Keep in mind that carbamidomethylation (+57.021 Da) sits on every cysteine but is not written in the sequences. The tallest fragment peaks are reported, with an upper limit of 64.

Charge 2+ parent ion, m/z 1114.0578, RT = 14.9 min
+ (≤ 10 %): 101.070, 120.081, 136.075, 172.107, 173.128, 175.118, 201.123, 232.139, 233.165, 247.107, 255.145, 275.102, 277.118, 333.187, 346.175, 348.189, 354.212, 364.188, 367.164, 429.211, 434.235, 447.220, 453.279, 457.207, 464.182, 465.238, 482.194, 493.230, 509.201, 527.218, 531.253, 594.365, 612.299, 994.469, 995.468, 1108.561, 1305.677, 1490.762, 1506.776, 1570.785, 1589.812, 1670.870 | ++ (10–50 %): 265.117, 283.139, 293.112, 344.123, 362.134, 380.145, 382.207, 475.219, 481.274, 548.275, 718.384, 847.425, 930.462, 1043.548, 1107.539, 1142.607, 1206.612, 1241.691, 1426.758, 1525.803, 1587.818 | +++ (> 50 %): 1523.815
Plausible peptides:
- EYSLFPGQVVIM(ox)EGINTTGR - 0.99
PTMs: oxidation on M12; Chemical formula: C98H155N25O32S; Theoretical neutral mass: 2226.0991 Da; Error: +0.9 ppm; Explained intensity: 78%; Observed mass: 2226.101 Da; Residues the ladder does not order: E1-Y2, G7-Q8, G14-I15
Ions assigned: 101.070 [imm. Q], 120.081 [imm. F], 136.075 [imm. Y], 175.118 [y1], 232.139 [y2], 265.117 [a2], 275.102 [b2-H2O], 283.139 [int(PGQ)], 293.112 [b2], 333.187 [y3], 346.175 [int(YSL-H2O)], 348.189 [int(SLF)], 362.134 [b3-H2O], 364.188 [int(YSL)], 380.145 [b3], 382.207 [int(PGQV)], 434.235 [y4], 475.219 [b4-H2O], 481.274 [int(PGQVV)], 493.230 [b4], 531.253 [y5-NH3], 548.275 [y5], 718.384 [y7], 847.425 [y8], 930.462 [y9-CH4SO], 994.469 [y9], 995.468 [y9+i], 1043.548 [y10-CH4SO], 1107.539 [y10], 1142.607 [y11-CH4SO], 1206.612 [y11], 1305.677 [y12], 1426.758 [y14-CH4SO], 1490.762 [y14], 1523.815 [y15-CH4SO], 1570.785 [y15-NH3], 1587.818 [y15]

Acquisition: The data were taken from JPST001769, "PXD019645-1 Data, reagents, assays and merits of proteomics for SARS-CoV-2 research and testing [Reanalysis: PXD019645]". Digested with trypsin. Source instrument: Orbitrap Fusion Lumos.